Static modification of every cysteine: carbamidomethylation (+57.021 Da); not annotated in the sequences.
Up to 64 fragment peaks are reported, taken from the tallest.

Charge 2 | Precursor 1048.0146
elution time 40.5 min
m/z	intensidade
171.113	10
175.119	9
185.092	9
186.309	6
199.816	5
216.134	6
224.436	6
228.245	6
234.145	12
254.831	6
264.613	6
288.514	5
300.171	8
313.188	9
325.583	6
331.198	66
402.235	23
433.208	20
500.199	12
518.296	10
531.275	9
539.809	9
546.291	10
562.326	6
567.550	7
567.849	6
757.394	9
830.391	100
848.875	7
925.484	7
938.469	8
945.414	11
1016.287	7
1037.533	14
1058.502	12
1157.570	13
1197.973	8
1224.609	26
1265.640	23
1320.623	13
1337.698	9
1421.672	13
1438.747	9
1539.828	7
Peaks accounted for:
171.113  b_1
185.092  PS internal
216.134  y_2-H2O
234.145  y_2
300.171  b_2-H2O
313.188  y_3-H2O
331.198  y_3
402.235  y_4
433.208  b_3
500.199  PSDEA internal
518.296  a_4
531.275  y_5
546.291  b_4
757.394  b_6-H2O
830.391  y_8
938.469  b_7
945.414  y_9
1037.533  b_8
1058.502  y_10
1157.570  y_11
1265.640  b_10
1320.623  y_12
1421.672  y_13
Rank 1: [+42.0106]-KFDIQTYVLDPSDEAPSK
Probability correct: 90%
Mods: acetylation on the N-terminus
Chemical formula: C94H143N21O33
Error: -0.5 ppm
Matched intensity: 72%
Bonds covered: 13 of 17
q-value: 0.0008
Taxon: Flavobacterium johnsoniae
Order not fixed by the main ion series: F2-D3, P11-D13, S17-K18

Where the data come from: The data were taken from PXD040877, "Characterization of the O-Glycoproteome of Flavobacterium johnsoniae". The biological source of the sample is Flavobacterium johnsoniae UW101. Experimental condition: strain: UW101; extract: SDS-PAGE gel bands, trypsin digest. Proteins were digested with trypsin. Spectra were acquired on Orbitrap Fusion Lumos.